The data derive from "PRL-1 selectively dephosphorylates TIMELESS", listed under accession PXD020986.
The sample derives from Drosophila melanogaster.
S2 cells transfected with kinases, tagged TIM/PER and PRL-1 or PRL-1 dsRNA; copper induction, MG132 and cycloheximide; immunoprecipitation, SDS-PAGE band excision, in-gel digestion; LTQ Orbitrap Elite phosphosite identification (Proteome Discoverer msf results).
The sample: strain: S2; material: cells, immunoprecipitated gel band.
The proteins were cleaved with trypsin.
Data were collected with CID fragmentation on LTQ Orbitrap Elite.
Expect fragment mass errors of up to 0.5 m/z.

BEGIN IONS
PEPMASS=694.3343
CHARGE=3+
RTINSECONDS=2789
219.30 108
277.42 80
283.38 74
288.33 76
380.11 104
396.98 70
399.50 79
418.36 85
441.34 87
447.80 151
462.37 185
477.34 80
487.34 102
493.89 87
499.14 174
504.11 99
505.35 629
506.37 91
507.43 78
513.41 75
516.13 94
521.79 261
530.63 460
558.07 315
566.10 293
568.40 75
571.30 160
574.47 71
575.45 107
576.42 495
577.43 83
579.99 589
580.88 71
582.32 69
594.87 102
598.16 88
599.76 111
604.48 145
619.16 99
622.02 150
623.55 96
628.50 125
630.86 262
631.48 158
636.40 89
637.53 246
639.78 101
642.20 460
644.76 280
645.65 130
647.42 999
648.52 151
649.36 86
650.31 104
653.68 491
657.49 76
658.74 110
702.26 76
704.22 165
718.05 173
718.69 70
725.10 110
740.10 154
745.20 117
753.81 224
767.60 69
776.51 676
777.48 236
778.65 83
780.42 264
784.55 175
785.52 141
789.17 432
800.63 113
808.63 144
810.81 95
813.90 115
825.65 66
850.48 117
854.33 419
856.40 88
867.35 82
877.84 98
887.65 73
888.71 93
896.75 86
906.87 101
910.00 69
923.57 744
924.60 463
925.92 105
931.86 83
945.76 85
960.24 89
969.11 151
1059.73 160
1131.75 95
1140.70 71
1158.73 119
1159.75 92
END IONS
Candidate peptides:
1. VFQGPKQC(cam)NVFEAAPTC(cam)K, probability 0.99
PTMs: carbamidomethylation on C8 and carbamidomethylation on C17; Elemental formula: C91H141N25O27S2; Theoretical neutral mass: 2079.9870 Da; Mass error: -2.9 ppm; Bond coverage: 9 of 17; Species: Drosophila melanogaster; Order taken from the database: V1-Q3, P5-K6, Q7-N9, P15-K18
Fragment assignments:
- 505.35: y4
- 576.42: y5
- 647.42: y6
- 776.51: y7
- 923.57: y8
- 462.37: y8++
- 825.65: y14++
- 854.33: y15++
- 657.49: b6
- 530.63: b9++
- 1158.73: b10
- 579.99: b10++
- 653.68: b11++
- 718.05: b12++
- 789.17: b14++
- 487.34: y4-H2O
- 767.60: b7-H2O
- 1140.70: b10-H2O
- 219.30: a2
- 506.37: y4 isotope
- 577.43: y5 isotope
- 648.52: y6 isotope
- 777.48: y7 isotope
- 924.60: y8 isotope
- 1159.75: b10 isotope